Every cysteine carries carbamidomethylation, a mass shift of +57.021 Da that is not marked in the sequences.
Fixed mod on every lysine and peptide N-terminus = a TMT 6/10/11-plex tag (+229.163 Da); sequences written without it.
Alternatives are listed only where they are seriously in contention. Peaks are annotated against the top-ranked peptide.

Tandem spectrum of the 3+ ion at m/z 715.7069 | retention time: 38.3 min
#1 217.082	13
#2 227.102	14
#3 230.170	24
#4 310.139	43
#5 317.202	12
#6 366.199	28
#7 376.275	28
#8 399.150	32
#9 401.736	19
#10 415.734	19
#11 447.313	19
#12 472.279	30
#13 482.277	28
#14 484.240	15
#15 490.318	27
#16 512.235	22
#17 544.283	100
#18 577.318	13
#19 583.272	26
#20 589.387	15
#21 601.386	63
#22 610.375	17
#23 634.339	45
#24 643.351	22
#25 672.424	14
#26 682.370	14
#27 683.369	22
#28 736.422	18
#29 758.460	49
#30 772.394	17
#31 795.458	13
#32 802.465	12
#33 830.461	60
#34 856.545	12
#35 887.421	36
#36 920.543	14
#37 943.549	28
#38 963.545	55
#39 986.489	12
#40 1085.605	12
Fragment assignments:
mz,ion
544.283,y6+
643.351,y7+ +V
772.394,y8+ +E
887.421,y9+ +D
986.489,y10+ +V
317.202,b1+ +S
577.318,b3+ +PY
634.339,b4+ +G
830.461,b6+ +PV
943.549,b7+ +I
802.465,a6+
230.170,intact tag
Shortlist: {"SPYGPVITDVDEVPSAGGR": "almost certain"}
Mods: only the fixed ones; Formula: C91[13C]4H150N23[15N]O32; Intensity explained: 36%; Backbone bonds with an ion: 10 of 18; Species: Oceanidesulfovibrio marinus
Likely also present: SIGIGTPETVPAGQYAK [z=3] - y1+ 376.275, y2+ 447.313, y3+ 610.375, b6+ 758.460, y5+ 795.458, y7+ 963.545, b9+ 1085.605

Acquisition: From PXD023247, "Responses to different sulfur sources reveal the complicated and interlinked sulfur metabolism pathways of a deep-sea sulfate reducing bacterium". Sample source (organism): Oceanidesulfovibrio marinus. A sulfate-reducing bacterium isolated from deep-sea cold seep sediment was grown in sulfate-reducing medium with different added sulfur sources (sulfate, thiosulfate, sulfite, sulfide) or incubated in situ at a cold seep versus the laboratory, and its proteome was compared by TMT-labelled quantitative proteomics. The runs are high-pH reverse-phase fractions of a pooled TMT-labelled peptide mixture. Digestion was done with trypsin. The instrument was Q Exactive Plus, and the fragmentation method was HCD.